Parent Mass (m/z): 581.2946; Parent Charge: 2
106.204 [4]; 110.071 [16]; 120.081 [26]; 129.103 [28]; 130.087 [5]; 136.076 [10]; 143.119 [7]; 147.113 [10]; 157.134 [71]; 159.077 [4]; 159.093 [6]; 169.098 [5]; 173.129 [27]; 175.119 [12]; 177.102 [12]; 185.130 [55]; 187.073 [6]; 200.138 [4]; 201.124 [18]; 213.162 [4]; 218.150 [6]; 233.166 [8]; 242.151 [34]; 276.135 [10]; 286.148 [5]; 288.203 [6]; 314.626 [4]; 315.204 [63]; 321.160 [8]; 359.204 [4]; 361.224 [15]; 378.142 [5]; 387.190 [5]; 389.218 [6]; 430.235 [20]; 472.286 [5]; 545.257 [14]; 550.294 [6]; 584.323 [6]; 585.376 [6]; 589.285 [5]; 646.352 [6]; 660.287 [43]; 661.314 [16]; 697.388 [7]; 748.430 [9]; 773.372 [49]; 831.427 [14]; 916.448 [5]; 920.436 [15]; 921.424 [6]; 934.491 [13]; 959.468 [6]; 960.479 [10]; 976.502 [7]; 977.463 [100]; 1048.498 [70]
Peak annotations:
y1	147.113
y2	218.150
y3	315.204
y4	430.235
y5	545.257
y6	660.287
y7	773.372
y7^2	387.190
y8	920.436
y9	977.463
y10	1048.498
b2	185.130
b3	242.151
b4	389.218
y1-H2O	129.103
y1-NH3	130.087
y2-H2O	200.138
y2-NH3	201.124
a2	157.134
a4	361.224
int(PA)	169.098
int(AGF)	276.135
immonium F	120.081
Assignment: IAGFLDDDPAK
Chance of being right: 0.99
Alternatives: none in contention
Modifications: none | Elemental formula: C52H80N12O18 | Mass error: +2.8 ppm | Matched intensity: 71% | Backbone bonds with an ion: 10 of 10 | Observed mass: 1160.575 Da | Residues the ladder does not order: none

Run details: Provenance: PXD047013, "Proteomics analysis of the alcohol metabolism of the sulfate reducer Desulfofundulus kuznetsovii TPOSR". organism=Desulfofundulus sp. TPOSR. The sample: strain: TPOSR (DSM 110707); genome: GCF_011393055.1; material: cells; treatment: lactate (20 mM) as electron donor; time: mid-exponential phase. Enzyme used for proteolysis: trypsin. Tandem mass spectra were obtained on Orbitrap Exploris 480 by means of HCD fragmentation.